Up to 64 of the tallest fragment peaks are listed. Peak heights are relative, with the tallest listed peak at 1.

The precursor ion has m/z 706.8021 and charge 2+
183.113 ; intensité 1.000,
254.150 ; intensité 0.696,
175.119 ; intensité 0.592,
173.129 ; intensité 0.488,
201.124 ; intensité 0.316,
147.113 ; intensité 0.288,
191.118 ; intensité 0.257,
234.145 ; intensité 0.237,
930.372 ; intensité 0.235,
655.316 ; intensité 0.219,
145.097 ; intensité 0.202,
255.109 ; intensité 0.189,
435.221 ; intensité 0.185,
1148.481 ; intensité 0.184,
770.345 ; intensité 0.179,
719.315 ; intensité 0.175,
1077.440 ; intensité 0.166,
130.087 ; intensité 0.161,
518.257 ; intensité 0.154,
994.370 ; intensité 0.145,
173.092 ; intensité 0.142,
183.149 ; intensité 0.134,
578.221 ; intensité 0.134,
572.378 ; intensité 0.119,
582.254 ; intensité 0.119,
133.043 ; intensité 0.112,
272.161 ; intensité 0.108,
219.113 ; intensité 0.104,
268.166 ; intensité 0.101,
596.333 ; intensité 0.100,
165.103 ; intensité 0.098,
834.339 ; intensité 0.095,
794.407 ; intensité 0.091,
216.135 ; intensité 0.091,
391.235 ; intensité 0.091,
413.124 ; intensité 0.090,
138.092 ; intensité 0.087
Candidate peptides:
1. VTAFC[+57.0215]DHM[+15.9949]SNSK 0.99
Formula: C57H89N17O21S2 | Explained intensity: 78% | Cleavages seen: 9 of 11 | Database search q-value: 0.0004 | Neutral mass: 1411.590 Da | Residues the ladder does not order: V1-T2, S9-N10
Fragment matches:
ion	m/z
y1-NH3	130.087
imm(C(cam))	133.043
int. TA-CO	145.097
y1	147.113
int. TA	173.092
a2	173.129
b2-H2O	183.113
int. AF-CO	191.118
b2	201.124
y2-H2O	216.135
int. AF	219.113
y2	234.145
b3-H2O	254.150
b3	272.161
int. C[+57.0215]DH	413.124
y4	435.221
y5-CH4SO	518.257
y5	582.254
y6-CH4SO	655.316
y6	719.315
y7-CH4SO	770.345
y7	834.339
y8-CH4SO	930.372
y8	994.370
y9-CH4SO	1077.440
y10-CH4SO	1148.481

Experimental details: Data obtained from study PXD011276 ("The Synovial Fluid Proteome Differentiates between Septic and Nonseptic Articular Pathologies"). Sample organism: Equus caballus. Conditions of this sample: material: synovial fluid; health: osteochondrosis; extract: ProteoMiner low-abundance protein enrichment, on-bead tryptic digest. Digestion was done with trypsin. Instrument of acquisition: Q Exactive.